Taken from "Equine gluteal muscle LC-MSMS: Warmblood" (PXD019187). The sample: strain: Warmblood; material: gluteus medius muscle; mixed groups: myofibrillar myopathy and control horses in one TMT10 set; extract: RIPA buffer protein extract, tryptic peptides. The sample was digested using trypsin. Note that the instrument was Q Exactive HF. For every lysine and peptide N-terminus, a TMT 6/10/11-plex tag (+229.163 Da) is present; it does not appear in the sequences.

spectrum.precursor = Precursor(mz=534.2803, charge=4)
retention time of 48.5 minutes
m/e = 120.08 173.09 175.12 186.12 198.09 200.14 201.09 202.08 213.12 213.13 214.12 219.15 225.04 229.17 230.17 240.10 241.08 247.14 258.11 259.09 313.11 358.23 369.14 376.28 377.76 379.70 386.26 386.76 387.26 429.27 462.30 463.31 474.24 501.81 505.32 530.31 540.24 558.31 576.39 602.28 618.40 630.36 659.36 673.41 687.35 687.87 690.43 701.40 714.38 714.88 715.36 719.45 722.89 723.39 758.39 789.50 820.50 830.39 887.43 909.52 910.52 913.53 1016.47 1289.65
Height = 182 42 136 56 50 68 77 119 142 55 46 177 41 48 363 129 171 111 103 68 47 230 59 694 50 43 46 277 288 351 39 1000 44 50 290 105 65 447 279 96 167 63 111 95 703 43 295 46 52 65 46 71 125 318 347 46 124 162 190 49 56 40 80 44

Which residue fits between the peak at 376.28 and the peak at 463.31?
A gap of 87.03 fits serine (S), residue mass 87.03.

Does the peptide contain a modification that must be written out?
No, none to report.

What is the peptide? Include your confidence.
QAEEAEEQSNVNLSK
Posterior probability: 99%

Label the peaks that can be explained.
[(463.31, "y2"), (687.35, "b4"), (376.28, "y1"), (558.31, "b3"), (230.17, "whole tag"), (429.27, "b2"), (758.39, "b5"), (690.43, "y4"), (576.39, "y3"), (358.23, "b1"), (887.43, "b6"), (241.08, "EE-H2O internal"), (240.10, "EQ-H2O internal"), (202.08, "SN internal"), (659.36, "a4"), (530.31, "a3"), (258.11, "EQ internal"), (673.41, "y4-NH3"), (1016.47, "b7"), (201.09, "AE internal"), (259.09, "EE internal"), (186.12, "NV-CO internal"), (214.12, "NV internal"), (789.50, "y5"), (173.09, "AE-CO internal")]

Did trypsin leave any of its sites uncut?
No.